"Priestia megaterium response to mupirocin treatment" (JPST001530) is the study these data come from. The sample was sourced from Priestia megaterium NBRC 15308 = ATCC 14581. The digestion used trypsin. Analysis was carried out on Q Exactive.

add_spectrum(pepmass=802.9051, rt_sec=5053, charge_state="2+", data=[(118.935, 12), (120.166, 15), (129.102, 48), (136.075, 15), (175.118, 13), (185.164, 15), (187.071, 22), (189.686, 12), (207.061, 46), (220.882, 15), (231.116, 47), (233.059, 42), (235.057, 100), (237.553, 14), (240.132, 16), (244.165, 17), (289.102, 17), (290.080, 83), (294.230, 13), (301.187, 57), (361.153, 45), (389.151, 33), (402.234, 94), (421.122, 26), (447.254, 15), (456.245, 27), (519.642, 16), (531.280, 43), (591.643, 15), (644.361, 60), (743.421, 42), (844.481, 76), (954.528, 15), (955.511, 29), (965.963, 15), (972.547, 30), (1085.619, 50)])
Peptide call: MCEGVLQTVIETGPK, near certain, 99%
Modified residues: none
Elemental formula: C68H117N17O23S2
Precursor error: +0.4 ppm
Cleavages seen: 11 of 14
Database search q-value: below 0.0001
Order not shown by the fragments: M1-C2, E3-G4, P14-K15
Peak identities:
129.10,y(1)-H2O
187.07,internal-EG
207.06,a(2)
233.06,internal-CE
235.06,b(2)
244.17,y(2)
290.08,internal-CEG
301.19,y(3)
389.15,internal-CEGV
402.23,y(4)
421.12,b(4)
531.28,y(5)
644.36,y(6)
743.42,y(7)
844.48,y(8)
954.53,y(9)-H2O
955.51,y(9)-NH3
972.55,y(9)
1085.62,y(10)